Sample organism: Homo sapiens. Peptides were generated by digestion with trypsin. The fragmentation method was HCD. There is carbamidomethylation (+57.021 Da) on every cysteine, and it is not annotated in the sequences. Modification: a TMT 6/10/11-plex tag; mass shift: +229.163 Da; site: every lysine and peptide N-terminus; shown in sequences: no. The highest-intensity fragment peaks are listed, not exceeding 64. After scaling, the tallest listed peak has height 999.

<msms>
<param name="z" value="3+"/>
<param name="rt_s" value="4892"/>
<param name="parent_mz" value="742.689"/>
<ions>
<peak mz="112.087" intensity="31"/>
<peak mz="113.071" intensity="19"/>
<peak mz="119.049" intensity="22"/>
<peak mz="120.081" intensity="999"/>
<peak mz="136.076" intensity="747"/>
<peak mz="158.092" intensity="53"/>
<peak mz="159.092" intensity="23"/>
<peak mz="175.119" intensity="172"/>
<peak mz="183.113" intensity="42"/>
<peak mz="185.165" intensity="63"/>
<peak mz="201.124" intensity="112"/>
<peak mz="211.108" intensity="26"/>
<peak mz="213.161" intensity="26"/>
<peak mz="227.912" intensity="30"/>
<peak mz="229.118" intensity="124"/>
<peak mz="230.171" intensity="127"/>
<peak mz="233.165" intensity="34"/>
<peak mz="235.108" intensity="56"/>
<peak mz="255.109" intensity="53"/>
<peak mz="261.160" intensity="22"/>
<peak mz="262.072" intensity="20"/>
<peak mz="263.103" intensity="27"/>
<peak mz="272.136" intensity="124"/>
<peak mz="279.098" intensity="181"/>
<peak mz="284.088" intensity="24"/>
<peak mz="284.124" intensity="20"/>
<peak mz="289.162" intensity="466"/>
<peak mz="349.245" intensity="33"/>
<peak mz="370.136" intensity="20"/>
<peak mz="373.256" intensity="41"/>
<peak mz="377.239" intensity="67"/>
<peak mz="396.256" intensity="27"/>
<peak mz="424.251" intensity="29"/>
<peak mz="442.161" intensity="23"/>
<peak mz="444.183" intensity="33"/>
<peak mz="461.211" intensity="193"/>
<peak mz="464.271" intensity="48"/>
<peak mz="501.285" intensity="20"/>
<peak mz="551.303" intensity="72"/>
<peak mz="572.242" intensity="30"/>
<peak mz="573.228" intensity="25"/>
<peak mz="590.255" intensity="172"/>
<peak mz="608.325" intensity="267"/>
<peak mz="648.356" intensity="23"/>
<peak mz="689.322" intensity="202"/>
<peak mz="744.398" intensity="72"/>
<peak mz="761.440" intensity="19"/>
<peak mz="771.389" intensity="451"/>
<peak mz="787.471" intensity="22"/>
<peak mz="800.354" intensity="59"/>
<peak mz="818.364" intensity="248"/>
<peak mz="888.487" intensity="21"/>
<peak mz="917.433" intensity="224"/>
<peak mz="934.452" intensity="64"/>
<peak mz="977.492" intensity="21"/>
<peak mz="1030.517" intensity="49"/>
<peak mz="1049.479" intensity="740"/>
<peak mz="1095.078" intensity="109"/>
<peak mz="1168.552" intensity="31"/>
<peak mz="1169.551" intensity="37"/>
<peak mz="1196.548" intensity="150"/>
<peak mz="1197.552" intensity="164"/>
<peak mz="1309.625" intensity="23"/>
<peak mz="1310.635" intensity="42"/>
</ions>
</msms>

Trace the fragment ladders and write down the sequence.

A precursor at m/z 742.689 with charge 3+ means a neutral mass of 2225.045 Da.

y ladder (C-terminus first), start = water + proton (19.018):
y1 175.119: +156.101 = R
y2 289.162: +114.043 = N
y4 461.211: +172.049 = a gap, perhaps D + G
y5 590.255: +129.044 = E
y6 689.322: +99.067 = V
y7 818.364: +129.042 = E
y8 917.433: +99.069 = V
y9 1030.517: +113.084 = L/I
Remaining mass between the last y ion and MH+: 1195.54 = residues not identified by this step

b ladder, starting at 1.007 for a proton, read from the N-terminus:
b1 377.239: +376.232 = F with the terminal +229.16
b2 464.271: +87.032 = S
b3 551.303: +87.032 = S
b4 608.325: +57.022 = G
b5 771.389: +163.064 = Y
b6 934.452: +163.063 = Y
b7 1049.479: +115.027 = D
b8 1196.548: +147.069 = F
b9 1309.625: +113.077 = L/I

These singly charged ions give only part of the sequence: FSSGYYDFLVEVE[172.049 Da]NR. I and L are not distinguished.

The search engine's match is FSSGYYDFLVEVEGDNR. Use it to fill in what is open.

172.049: GD, 172.048 by calculation
Total: 2225.048 Da calculated, 2225.045 Da from the precursor.

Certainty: 0.99
Fragment ions: 112.087 is immonium R-NH3, 120.081 is immonium F, 136.076 is immonium Y, 158.092 is y1-NH3, 175.119 is y1, 185.165 is int. LV-CO, 201.124 is int. VE-CO, 211.108 is int. VE-H2O, 213.161 is int. LV, 229.118 is int. VE, 230.171 is whole tag, 233.165 is int. FL-CO, 235.108 is int. DF-CO, 261.160 is int. FL, 263.103 is int. DF, 272.136 is y2-NH3, 279.098 is int. YD, 289.162 is y2, 349.245 is a1, 377.239 is b1, 442.161 is int. YYD, 444.183 is y4-NH3, 461.211 is y4, 464.271 is b2, 551.303 is b3, 572.242 is y5-H2O, 573.228 is y5-NH3, 590.255 is y5, 608.325 is b4, 689.322 is y6, 771.389 is b5, 800.354 is y7-H2O, 818.364 is y7, 917.433 is y8, 934.452 is b6, 1030.517 is y9, 1049.479 is b7, 1168.552 is a8, 1169.551 is a8 iso1, 1196.548 is b8, 1197.552 is b8 iso1, 1309.625 is b9